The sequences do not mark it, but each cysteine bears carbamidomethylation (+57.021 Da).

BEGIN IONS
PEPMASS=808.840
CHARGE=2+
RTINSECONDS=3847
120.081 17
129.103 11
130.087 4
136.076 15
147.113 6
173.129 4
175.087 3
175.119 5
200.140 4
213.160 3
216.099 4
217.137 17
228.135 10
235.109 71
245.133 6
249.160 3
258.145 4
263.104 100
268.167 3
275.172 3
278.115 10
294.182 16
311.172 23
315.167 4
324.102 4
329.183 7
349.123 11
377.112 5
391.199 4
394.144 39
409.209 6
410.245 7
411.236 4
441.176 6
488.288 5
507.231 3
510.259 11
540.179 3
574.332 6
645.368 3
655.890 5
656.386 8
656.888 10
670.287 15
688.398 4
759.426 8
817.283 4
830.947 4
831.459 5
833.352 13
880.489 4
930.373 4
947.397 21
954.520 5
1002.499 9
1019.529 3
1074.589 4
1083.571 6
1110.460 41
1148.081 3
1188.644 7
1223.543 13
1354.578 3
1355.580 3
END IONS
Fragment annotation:
m/z 147.113: y1 +K
m/z 294.182: y2 +F
m/z 409.209: y3 +D
m/z 510.259: y4 +T
m/z 833.352: y6 +YC
m/z 1110.460: y8 +YN
m/z 1223.543: y9 +I
m/z 1354.578: y10 +M
m/z 263.104: b2 +DF
m/z 394.144: b3 +M
m/z 507.231: b4 +I
m/z 670.287: b5 +Y
m/z 947.397: b7 +NY
m/z 129.103: y1-18
m/z 130.087: y1-17
m/z 391.199: y3-18
m/z 930.373: b7-17
m/z 235.109: a2
m/z 217.137: internal MI-28
m/z 245.133: internal MI
m/z 278.115: internal YN
m/z 324.102: internal YC
m/z 377.112: internal CTD
m/z 441.176: internal YNY
m/z 540.179: internal YCTD
m/z 120.081: imm F
m/z 136.076: imm Y
m/z 1355.580: y10 13C
Best hit: DFMIYNYCTDFK - high, 99%
Mods: only the fixed ones | Formula: C74H101N15O22S2 | Calculated monoisotopic mass: 1615.6687 Da | Intensity explained: 69% | Protein: Xyloglucan endotransglucosylase/hydrolase protein 14 (XTH14, Q9ZSU4) | Order not fixed by the main ion series: D1-F2

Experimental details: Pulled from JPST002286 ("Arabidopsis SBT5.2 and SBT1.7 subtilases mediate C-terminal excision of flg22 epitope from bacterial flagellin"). Recorded for this sample: organism: Arabidopsis thaliana; strain: Columbia; material: submerged culture medium; genotype: wild type; medium: B5 liquid medium with 1% sucrose; extract: Lys-C/trypsin digest. Proteins were subjected to digestion with trypsin. Fragmentation by HCD; spectra measured on Q Exactive.